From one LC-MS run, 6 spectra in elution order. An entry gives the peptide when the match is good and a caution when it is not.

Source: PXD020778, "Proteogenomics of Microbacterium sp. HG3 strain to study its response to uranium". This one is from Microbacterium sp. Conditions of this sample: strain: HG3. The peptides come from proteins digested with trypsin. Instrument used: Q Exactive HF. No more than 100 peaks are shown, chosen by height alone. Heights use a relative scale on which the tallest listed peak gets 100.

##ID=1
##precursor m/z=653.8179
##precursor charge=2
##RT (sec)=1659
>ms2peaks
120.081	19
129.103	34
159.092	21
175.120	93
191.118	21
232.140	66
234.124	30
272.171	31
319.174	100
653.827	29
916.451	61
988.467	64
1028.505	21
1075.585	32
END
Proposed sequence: NFWTARPDGSR
Certainty: 60%
Other possibilities: n/a
Peak annotations: 175.120 y1, 319.174 y3, 988.467 b8, 1028.505 y9-NH3, 234.124 a2, 120.081 immonium F, 159.092 immonium W

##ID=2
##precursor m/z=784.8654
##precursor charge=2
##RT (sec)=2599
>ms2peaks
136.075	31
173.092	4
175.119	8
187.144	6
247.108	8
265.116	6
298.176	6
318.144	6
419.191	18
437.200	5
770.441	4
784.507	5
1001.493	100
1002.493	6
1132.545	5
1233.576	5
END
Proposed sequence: ATYTMPETAEEVAR
Certainty: 90%
Other possibilities: n/a
Mods: none
Theoretical neutral mass: 1567.7188 Da
Bond coverage: 5 of 13
Peak annotations: 175.119 y1, 1001.493 y9, 1132.545 y10, 1233.576 y11, 173.092 b2, 437.200 b4, 318.144 b3-H2O, 419.191 b4-H2O, 247.108 TY-H2O internal, 265.116 TY internal, 136.075 immonium Y, 1002.493 y9 isotope

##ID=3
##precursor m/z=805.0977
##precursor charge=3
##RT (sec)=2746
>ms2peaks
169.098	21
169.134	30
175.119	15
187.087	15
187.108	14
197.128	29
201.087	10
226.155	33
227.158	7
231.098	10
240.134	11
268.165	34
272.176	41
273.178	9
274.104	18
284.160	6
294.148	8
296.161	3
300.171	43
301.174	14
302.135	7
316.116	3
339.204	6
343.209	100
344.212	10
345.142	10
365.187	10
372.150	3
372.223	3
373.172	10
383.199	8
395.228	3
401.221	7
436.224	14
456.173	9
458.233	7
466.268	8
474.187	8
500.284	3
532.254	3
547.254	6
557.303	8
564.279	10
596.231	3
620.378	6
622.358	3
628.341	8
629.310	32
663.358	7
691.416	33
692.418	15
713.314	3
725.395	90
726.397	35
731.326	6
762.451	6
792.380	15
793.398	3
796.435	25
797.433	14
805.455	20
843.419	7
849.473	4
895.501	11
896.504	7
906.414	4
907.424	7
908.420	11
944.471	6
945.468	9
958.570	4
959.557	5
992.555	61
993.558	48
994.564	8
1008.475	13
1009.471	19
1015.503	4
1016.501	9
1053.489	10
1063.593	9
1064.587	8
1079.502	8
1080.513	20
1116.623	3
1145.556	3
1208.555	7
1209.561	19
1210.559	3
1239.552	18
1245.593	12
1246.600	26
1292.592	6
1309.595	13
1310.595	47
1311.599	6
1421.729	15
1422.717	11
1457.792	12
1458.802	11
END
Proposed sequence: VSADAESAPKPPTVAPVAPAVDPAR
Certainty: 99%
Other possibilities: n/a
Mods: none
Theoretical neutral mass: 2412.2649 Da
Bond coverage: 13 of 24
Peak annotations: 175.119 y1, 343.209 y3, 458.233 y4, 557.303 y5, 628.341 y6, 725.395 y7, 796.435 y8, 895.501 y9, 992.555 y10, 1063.593 y11, 187.108 b2, 373.172 b4, 731.326 b8, 1421.729 b15, 169.098 b2-H2O, 240.134 b3-H2O, 713.314 b8-H2O, 268.165 VAP internal, 274.104 SAD internal, 296.161 PPT internal, 316.116 DAE internal, 339.204 APVA internal, 345.142 SADA internal, 395.228 PPTV internal, 466.268 PPTVA internal, 620.378 PKPPTV internal, 344.212 y3 isotope, 726.397 y7 isotope, 797.433 y8 isotope, 896.504 y9 isotope, 993.558 y10 isotope, 994.564 y10 2nd isotope, 1064.587 y11 isotope
Likely co-fragmented peptide: IWTEATDEVQAAM(+15.99)K, 2+, precursor 804.88. Ions: 294.148 y2, 300.171 b2, 365.187 y3, 401.221 b3, 436.224 y4, 564.279 y5, 907.424 y8, 1079.502 y10, 1208.555 y11, 1309.595 y12

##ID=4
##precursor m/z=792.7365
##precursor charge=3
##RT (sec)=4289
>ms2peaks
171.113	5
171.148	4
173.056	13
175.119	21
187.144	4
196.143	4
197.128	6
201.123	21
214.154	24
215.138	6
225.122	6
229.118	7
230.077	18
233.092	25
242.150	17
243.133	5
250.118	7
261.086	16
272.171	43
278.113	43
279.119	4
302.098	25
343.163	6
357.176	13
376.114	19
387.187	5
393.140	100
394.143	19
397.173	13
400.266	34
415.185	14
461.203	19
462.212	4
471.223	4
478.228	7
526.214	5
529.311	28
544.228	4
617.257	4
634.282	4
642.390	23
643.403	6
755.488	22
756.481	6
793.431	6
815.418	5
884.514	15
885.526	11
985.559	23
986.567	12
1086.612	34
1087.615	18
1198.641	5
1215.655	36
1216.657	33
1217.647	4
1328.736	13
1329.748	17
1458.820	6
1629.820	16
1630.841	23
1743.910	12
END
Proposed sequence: YNDIQIGDEIETTELIEKPR
Certainty: 99%
Other possibilities: n/a
Mods: none
Theoretical neutral mass: 2375.1856 Da
Bond coverage: 14 of 19
Peak annotations: 175.119 y1, 272.171 y2, 400.266 y3, 529.311 y4, 642.390 y5, 884.514 y7, 985.559 y8, 1086.612 y9, 1215.655 y10, 1328.736 y11, 1629.820 y14, 815.418 y14++, 278.113 b2, 393.140 b3, 634.282 b5, 1198.641 y10-NH3, 261.086 b2-NH3, 376.114 b3-NH3, 617.257 b5-NH3, 250.118 a2, 171.113 IG internal, 173.056 GD internal, 201.123 DI-CO internal, 214.154 IQ-CO internal, 215.138 EI-CO internal, 225.122 EI-H2O internal, 229.118 DI internal, 230.077 ND internal, 242.150 IQ internal, 243.133 EI internal, 302.098 GDE internal, 343.163 NDI internal, 357.176 DIQ internal, 279.119 b2 isotope, 394.143 b3 isotope, 986.567 y8 isotope, 1087.615 y9 isotope, 1216.657 y10 isotope, 1329.748 y11 isotope

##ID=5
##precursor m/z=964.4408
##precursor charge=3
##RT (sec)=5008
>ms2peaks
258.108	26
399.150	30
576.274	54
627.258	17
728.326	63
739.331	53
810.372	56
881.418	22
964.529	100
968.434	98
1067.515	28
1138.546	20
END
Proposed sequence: NHM(+15.99)VVMPDADIDAAADAAVSAAYGSAGER
Certainty: 75%
Other possibilities: NHMVVM(+15.99)PDADIDAAADAAVSAAYGSAGER, 10%
Peak annotations for the first candidate: 576.274 y6, 739.331 y7, 810.372 y8, 881.418 y9, 968.434 y10, 1067.515 y11, 1138.546 y12, 399.150 b3, 728.326 b6, 258.108 DAA internal

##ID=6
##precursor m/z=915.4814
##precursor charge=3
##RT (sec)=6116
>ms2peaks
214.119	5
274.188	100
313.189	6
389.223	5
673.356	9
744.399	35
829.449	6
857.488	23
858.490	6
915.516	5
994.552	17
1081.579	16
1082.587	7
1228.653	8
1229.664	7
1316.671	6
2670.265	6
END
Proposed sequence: GGVEAGREFVNSLSLFSHLANIGDVR
Certainty: 90%
Other possibilities: n/a
Mods: none
Theoretical neutral mass: 2743.4042 Da
Bond coverage: 10 of 25
Peak annotations: 274.188 y2, 389.223 y3, 673.356 y6, 744.399 y7, 857.488 y8, 994.552 y9, 1081.579 y10, 1228.653 y11, 214.119 b3, 1316.671 b13, 858.490 y8 isotope, 1082.587 y10 isotope, 1229.664 y11 isotope